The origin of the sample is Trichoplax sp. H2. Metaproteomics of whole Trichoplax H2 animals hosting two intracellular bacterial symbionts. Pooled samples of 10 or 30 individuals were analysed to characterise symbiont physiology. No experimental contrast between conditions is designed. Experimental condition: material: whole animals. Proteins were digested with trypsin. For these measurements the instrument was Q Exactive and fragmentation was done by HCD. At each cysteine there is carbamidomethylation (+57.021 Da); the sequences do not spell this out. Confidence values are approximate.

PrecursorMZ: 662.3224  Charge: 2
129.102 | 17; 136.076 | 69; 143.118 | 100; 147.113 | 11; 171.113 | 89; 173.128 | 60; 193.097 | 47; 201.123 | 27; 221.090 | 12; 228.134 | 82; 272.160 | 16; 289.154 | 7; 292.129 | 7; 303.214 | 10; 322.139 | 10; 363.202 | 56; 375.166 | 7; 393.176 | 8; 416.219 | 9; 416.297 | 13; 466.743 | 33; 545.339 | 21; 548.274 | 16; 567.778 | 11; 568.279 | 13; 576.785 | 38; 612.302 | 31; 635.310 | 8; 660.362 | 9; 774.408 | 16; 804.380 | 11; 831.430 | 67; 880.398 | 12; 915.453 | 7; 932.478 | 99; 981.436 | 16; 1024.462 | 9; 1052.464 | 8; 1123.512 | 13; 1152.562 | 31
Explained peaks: {"y6": 635.310, "y8 +NM": 880.398, "y9 +T": 981.436, "y10 +A": 1052.464, "y11 +A": 1123.512, "b2 +TV": 201.123, "b3 +A": 272.160, "y7-NH3²⁺": 375.166, "a2": 173.128}
Proposed peptides:
  TVAATNMNATSSR 0.90
PTMs: none | Molecular formula: C51H90N18O21S | Calculated monoisotopic mass: 1322.6249 Da | Intensity explained: 15% | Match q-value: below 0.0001 | Protein: Kinesin-like protein (TRIADDRAFT_30614, B3S7H1) | Precursor neutral mass: 1322.630 Da | Order taken from the database: T1-V2, N6-M7, N8-R13